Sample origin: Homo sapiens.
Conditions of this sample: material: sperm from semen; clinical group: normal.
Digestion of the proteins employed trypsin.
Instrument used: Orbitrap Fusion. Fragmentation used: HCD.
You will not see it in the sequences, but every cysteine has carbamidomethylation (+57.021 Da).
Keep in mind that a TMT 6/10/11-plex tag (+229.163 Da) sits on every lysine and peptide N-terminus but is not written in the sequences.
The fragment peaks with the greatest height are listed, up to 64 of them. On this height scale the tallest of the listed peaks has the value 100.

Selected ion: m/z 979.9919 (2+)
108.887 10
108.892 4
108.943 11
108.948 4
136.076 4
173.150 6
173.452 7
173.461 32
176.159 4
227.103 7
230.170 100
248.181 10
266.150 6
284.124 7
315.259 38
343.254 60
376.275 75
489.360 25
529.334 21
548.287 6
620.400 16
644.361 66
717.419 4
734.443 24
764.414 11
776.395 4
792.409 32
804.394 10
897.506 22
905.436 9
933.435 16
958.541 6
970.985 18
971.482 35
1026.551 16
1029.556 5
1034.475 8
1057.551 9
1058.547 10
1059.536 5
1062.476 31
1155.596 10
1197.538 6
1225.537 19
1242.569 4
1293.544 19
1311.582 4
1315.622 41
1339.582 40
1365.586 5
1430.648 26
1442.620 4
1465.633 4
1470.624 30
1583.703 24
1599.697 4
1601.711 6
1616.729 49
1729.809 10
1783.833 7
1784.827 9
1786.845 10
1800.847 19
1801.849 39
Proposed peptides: {"IWDCEEYNMIK": "99%"}
Molecular formula: C82[13C]8H137N17[15N]2O25S2
Explained intensity: 72%
Backbone bonds with an ion: 10 of 10
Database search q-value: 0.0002
Protein match: Dynein regulatory complex protein 1 (DRC1, Q96MC2)
Precursor neutral mass: 1957.969 Da
Explained peaks: 136.076 immonium Y; 230.170 intact tag; 315.259 a1; 343.254 b1; 376.275 y1; 489.360 y2; 529.334 b2; 620.400 y3; 644.361 b3; 717.419 y4-NH3; 734.443 y4; 776.395 a4; 804.394 b4; 897.506 y5; 905.436 a5; 933.435 b5; 970.985 p-H2O^2+; 971.482 p-NH3^2+; 1026.551 y6; 1034.475 a6; 1062.476 b6; 1155.596 y7; 1197.538 a7; 1225.537 b7; 1311.582 a8; 1315.622 y8; 1339.582 b8; 1430.648 y9; 1442.620 a9; 1470.624 b9; 1583.703 b10; 1599.697 y10-NH3; 1616.729 y10